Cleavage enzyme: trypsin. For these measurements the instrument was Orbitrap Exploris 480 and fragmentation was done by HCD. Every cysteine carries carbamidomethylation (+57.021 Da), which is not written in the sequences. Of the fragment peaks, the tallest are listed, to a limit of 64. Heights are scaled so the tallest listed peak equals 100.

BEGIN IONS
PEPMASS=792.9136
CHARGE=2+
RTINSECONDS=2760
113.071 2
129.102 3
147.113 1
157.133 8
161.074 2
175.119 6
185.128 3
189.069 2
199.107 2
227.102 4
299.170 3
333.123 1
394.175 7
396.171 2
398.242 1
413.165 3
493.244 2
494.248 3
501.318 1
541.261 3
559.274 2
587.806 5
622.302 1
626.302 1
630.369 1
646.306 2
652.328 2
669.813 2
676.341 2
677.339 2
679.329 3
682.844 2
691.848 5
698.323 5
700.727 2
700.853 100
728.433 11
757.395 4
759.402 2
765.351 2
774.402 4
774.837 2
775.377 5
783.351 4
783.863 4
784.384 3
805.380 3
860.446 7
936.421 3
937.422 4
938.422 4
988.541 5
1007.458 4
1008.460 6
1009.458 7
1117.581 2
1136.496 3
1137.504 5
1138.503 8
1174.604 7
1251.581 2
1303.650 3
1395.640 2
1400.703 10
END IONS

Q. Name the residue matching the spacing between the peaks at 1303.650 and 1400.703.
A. Gap of 97.053 observed, consistent with residue mass 97.053 for proline (P).

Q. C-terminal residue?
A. Arginine [R].

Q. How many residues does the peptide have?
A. Residues: 14.

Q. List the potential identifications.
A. ALPEGEKTEENVLR (confident)

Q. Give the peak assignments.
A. y12++ = 700.853; y12 = 1400.703; a2 = 157.133; y7 = 860.446; y10 = 1174.604; y1 = 175.119; y8 = 988.541; y10++ = 587.806; y12-H2O++ = 691.848; y13++ = 757.395; int(PE) = 227.102; int(PEGEK) = 541.261; int(PEGE) = 413.165; y11 = 1303.650; b2 = 185.128; y11++ = 652.328; y6 = 759.402; int(PE-CO) = 199.107; y9 = 1117.581; y4 = 501.318
Another precursor seems to contribute: GMGSLEAMENGSKDR (2+, m/z 791.35): b2 = 189.069; b4 = 333.123; y6 = 676.341; y7 = 805.380; y8 = 936.421; y9 = 1007.458; y10 = 1136.496